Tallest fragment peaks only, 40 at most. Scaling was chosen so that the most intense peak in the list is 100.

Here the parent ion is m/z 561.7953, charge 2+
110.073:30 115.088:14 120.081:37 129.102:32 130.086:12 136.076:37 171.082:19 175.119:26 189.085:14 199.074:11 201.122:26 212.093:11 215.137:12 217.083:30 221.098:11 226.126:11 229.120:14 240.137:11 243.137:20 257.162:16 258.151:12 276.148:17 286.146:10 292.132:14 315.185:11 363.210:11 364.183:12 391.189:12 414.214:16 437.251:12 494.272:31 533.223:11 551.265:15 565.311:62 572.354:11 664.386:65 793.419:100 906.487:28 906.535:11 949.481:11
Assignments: 136.076 = immonium Y | 175.119 = y1 | 189.085 = a2 | 199.074 = b2-H2O | 201.122 = int DI-CO | 217.083 = b2 | 229.120 = int DI | 257.162 = y2-NH3 | 292.132 = int AGY | 437.251 = y3 | 494.272 = y4 | 565.311 = y5 | 664.386 = y6 | 793.419 = y7
Ranked matches:
1. TDIEVAGYVR (0.99)
Formula: C49H79N13O17; Error: +3.9 ppm; Share of listed intensity explained: 53%; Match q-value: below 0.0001; Source protein: Carboxypeptidase (CPVL, G1TBX4); Position in protein: 426-435; Observed mass: 1121.576 Da

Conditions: Source species: Oryctolagus cuniculus cuniculus. Sample details: strain: paternal line R; material: spermatozoa. Protease used: trypsin. Acquisition instrument: TripleTOF 5600.